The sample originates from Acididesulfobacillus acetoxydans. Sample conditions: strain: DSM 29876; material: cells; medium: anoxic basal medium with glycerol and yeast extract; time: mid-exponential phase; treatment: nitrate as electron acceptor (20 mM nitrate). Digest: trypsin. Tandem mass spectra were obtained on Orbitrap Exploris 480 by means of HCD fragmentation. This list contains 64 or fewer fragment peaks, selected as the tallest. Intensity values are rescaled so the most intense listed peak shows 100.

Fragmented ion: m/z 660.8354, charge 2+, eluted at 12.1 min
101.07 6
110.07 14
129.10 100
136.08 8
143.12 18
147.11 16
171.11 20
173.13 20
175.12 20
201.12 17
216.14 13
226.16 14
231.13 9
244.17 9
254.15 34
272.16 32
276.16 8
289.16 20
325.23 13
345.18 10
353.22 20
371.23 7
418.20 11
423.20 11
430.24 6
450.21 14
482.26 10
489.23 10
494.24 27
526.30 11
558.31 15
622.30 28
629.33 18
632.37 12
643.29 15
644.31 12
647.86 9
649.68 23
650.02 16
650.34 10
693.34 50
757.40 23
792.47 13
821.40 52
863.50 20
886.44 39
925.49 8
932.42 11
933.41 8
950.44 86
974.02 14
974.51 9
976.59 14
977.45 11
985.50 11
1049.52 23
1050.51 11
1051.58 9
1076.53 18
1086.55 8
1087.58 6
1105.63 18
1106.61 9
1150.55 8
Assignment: GLTVEQAQAM[+15.9949]TR
Posterior probability: 99%
Formula: C53H93N17O20S; Protein match: Peptidase M29 aminopeptidase II (DEACI_1959, A0A8S0W925); Position in protein: 68-79; Species: Acididesulfobacillus acetoxydans; Measured neutral mass: 1319.656 Da; Residues the ladder does not order: G1-L2
Ions assigned:
imm(Q): 101.07
a2: 143.12
b2: 171.11
int(TV-CO): 173.13
y1: 175.12
int(TV): 201.12
a3: 244.17
b3-H2O: 254.15
b3: 272.16
y2: 276.16
b4-H2O: 353.22
b4: 371.23
y3: 423.20
y4-CH4SO: 430.24
b5-H2O: 482.26
y4: 494.24
y5-CH4SO: 558.31
y5: 622.30
y6: 693.34
y7-CH4SO: 757.40
y7: 821.40
y8-CH4SO: 886.44
y8-H2O: 932.42
y8-NH3: 933.41
y8: 950.44
y9: 1049.52
y10: 1150.55
Another precursor seems to contribute: SKELAGKEALFK/2 at m/z 660.88, with y1 147.11, b2 216.14, b3 345.18, y7 792.47, y8 863.50, y9 976.59, y10 1105.63